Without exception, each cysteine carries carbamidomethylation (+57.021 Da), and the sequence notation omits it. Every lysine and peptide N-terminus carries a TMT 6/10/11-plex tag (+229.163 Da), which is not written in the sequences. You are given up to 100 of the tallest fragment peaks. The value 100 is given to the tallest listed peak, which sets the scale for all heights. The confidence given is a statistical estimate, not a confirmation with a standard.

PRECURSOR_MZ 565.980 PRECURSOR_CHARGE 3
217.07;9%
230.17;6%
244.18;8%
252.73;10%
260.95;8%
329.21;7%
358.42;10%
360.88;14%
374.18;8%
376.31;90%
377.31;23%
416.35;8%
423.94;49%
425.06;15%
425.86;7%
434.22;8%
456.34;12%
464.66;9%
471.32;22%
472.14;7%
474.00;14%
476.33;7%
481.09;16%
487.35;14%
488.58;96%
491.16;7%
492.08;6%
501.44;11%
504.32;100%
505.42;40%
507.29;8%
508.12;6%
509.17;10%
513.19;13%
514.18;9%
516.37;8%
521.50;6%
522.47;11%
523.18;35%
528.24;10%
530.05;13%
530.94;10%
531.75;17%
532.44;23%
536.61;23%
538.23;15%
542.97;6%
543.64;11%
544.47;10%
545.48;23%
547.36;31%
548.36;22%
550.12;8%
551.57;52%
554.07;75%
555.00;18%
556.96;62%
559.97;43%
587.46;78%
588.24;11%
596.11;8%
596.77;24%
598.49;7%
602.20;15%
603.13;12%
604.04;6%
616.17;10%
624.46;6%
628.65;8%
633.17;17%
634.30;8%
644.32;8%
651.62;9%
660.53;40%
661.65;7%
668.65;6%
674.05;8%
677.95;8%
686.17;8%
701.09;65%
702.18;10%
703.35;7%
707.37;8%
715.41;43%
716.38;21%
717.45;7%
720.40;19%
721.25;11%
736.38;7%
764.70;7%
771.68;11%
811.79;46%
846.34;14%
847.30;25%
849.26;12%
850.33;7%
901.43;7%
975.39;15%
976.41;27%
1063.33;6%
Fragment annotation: y1 +K at 376.31, b3 +IED at 587.46, b6^2 +FLQ at 488.58, b7^2 +S at 531.75, y2-18 at 487.35, b7-18^2 at 523.18, precursor-18^3 at 559.97, y1 M+1 at 377.31
Best candidate: IEDFLQSEEK
Conf.: 0.85
Other candidates: something else, probability 0.15
Modifications: only the fixed ones | Molecular formula: C70[13C]8H124N14[15N]2O25 | Monoisotopic mass: 1694.9133 Da | Cleavages seen: 4 of 9 | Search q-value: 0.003 | Protein: Poly(A)-specific ribonuclease PARN (Parn, Q8VDG3) | Position in protein: 181-190 | Observed mass: 1694.918 Da

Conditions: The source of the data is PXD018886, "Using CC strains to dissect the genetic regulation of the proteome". Sample: Mus musculus. Sample details: material: liver; strain: Collaborative Cross inbred strains (mixed); mixed: 10 Collaborative Cross mice of both sexes plus pooled reference channel. The protease here was trypsin. For these measurements the instrument was Orbitrap Fusion Lumos and fragmentation was done by CID. Low-resolution MS/MS; allow 0.5 m/z on fragment masses.